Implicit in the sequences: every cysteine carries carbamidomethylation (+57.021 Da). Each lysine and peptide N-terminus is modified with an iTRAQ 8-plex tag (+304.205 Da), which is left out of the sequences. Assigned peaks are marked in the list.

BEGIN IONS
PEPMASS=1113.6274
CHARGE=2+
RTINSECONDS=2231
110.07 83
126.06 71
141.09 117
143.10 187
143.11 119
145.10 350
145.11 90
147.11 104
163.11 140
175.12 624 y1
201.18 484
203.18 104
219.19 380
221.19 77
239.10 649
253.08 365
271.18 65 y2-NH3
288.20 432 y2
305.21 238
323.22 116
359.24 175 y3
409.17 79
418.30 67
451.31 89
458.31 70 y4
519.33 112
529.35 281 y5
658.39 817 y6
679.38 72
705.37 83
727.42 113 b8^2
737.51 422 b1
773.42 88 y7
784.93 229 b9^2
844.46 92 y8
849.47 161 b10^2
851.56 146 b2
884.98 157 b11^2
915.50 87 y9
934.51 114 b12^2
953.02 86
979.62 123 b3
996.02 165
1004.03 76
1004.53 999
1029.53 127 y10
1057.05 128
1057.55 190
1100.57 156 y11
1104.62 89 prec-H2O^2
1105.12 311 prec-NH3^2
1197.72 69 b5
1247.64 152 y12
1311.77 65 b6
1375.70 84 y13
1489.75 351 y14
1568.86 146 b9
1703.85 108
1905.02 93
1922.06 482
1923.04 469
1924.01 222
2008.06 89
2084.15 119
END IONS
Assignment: KNQFANAADEAVAIR
P(correct): 0.99
Modifications: only the fixed ones; Chemical formula: C83[13C]14H160N28[15N]2O29; Monoisotopic mass: 2225.2378 Da; Precursor mass error: +1.1 ppm; Share of listed intensity explained: 44%; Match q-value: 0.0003; Order not shown by the fragments: none

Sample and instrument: Sample source (organism): Penaeus vannamei. Sample conditions: material: hepatopancreas; treatment: white spot syndrome virus infection; time: 12 h post infection. The digesting enzyme was trypsin. Instrument of acquisition: Q Exactive HF.